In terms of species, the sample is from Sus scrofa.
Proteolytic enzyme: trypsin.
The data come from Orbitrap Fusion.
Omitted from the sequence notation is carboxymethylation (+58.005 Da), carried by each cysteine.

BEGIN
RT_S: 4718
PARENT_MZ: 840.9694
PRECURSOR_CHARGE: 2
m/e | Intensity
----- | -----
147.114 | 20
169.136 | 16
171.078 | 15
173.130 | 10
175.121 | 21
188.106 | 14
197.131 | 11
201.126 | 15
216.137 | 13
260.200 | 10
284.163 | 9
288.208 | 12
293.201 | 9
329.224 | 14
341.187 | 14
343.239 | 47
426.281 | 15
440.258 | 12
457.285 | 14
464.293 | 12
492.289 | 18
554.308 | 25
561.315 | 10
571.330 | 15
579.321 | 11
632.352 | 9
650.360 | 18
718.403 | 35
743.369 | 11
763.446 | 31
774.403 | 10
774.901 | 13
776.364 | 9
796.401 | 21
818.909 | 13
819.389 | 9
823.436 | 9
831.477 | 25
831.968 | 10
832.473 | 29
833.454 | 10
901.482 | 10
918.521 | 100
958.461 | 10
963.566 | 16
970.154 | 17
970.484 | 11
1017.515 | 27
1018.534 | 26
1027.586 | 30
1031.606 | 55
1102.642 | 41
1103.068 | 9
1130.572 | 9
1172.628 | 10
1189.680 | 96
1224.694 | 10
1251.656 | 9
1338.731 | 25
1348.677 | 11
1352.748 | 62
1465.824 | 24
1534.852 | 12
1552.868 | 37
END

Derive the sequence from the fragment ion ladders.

Precursor m/z 840.9694 at 2+ works out to 1679.924 Da neutral mass.

y ladder, starting at 19.018 for water plus a proton, read from the C-terminus:
y1 147.114: +128.096 = K
y3 343.239: +196.125 = a gap that could be P + V
y4 457.285: +114.046 = N
y5 571.330: +114.045 = N
y6 718.403: +147.073 = F
y7 831.477: +113.074 = L/I
y8 918.521: +87.044 = S
y9 1031.606: +113.085 = L/I
y10 1102.642: +71.036 = A
y11 1189.680: +87.038 = S
y12 1352.748: +163.068 = Y
y13 1465.824: +113.076 = L/I
y14 1552.868: +87.044 = S
From: last y ion; to: whole peptide (MH+); difference: 128.06 = K

b ladder (N-terminus first), start = proton (1.007):
b2 216.137: +215.130 = a gap that could be K + S
b3 329.224: +113.087 = L/I
b4 492.289: +163.065 = Y
b5 579.321: +87.032 = S
b6 650.360: +71.039 = A
b7 763.446: +113.086 = L/I
b9 963.566: +200.120 = a gap that could be L/I + S, or T + V
b11 1224.694: +261.128 = a gap that could be F + N
b12 1338.731: +114.037 = N
b14 1534.852: +196.121 = a gap that could be P + V
From the last b ion to the whole peptide (MH+, less water): 128.07 = K

These singly charged ions give only part of the sequence: KSLYSALSLFNN[196.121]K. Any L could be I.

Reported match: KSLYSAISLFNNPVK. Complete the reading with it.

PV accounts for the 196.121 gap (calc. 196.121).
Its calculated mass is 1679.925 Da, and the precursor gives 1679.924.

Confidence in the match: 0.99
Explained peaks: y(1) +K = 147.114 | y(3) +PV = 343.239 | y(4) +N = 457.285 | y(5) +N = 571.330 | y(6) +F = 718.403 | y(7) +L = 831.477 | y(8) +S = 918.521 | y(9) +I = 1031.606 | y(10) +A = 1102.642 | y(11) +S = 1189.680 | y(12) +Y = 1352.748 | y(13) +L = 1465.824 | y(14) +S = 1552.868 | b(2) +KS = 216.137 | b(3) +L = 329.224 | b(4) +Y = 492.289 | b(5) +S = 579.321 | b(6) +A = 650.360 | b(7) +I = 763.446 | b(9) +SL = 963.566 | b(11) +FN = 1224.694 | b(12) +N = 1338.731 | b(14) +PV = 1534.852 | y(4)-NH3 = 440.258 | y(5)-NH3 = 554.308 | y(8)-NH3 = 901.482 | b(5)-H2O = 561.315 | b(6)-H2O = 632.352 | b(8)-NH3 = 833.454 | a(4) = 464.293 | prec-H2O++ = 831.968 | prec-NH3++ = 832.473 | internal PV-CO = 169.136 | internal SL-CO = 173.130 | internal PV = 197.131 | internal SL = 201.126